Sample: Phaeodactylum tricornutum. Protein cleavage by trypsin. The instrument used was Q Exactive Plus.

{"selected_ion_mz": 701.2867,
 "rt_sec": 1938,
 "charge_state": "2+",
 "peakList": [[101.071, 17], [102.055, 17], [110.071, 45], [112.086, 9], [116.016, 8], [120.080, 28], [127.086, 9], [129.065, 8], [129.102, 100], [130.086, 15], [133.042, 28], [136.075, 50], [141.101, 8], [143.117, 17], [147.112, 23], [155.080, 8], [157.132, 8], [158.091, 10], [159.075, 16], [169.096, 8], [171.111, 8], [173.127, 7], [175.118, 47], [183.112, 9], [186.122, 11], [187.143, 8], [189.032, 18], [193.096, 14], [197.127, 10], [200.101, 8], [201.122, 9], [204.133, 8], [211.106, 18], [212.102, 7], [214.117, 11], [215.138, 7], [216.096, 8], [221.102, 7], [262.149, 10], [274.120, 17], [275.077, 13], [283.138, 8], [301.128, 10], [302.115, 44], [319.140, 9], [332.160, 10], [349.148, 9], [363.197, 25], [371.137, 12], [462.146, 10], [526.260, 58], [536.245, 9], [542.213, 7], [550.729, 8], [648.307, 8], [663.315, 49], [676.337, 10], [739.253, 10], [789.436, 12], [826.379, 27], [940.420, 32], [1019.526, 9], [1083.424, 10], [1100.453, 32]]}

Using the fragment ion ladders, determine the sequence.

The 2+ precursor at m/z 701.2867 corresponds to a neutral mass of 1400.559 Da.

Take water plus a proton (19.018) as the start and read the y series from the C-terminus:
y1 175.118: +156.100 = R
y2 262.149: +87.031 = S
y3 363.197: +101.048 = T
y4 526.260: +163.063 = Y
y5 663.315: +137.055 = H
y6 826.379: +163.064 = Y
y7 940.420: +114.041 = N
y8 1100.453: +160.033 = C(+57.02)
Beyond the last y ion, up to the whole peptide (MH+): 301.11 = perhaps D + W (order unknown)

b series, read from the N-terminus, beginning at a proton (1.007):
b1 189.032: +188.025 = C(+57.02) with the terminal +27.99
b2 302.115: +113.083 = L/I
b3 462.146: +160.031 = C(+57.02)
b5 739.253: +277.107 = perhaps N + Y (order unknown)

[+27.9949]-C[+57.0215]LC[+57.0215]NYHYTSR matches; calculated mass 1400.560 Da. The ladders do not distinguish L from I.

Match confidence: 0.90
Annotated peaks:
110.071: imm(H)
112.086: imm(R-NH3)
133.042: imm(C(cam))
136.075: imm(Y)
158.091: y1-NH3
175.118: y1
189.032: b1
262.149: y2
274.120: a2
275.077: internal C[+57.0215]N
301.128: internal YH
302.115: b2
332.160: y5(2+)
363.197: y3
462.146: b3
526.260: y4
542.213: y8-NH3(2+)
550.729: y8(2+)
663.315: y5
739.253: b5
826.379: y6
940.420: y7
1083.424: y8-NH3
1100.453: y8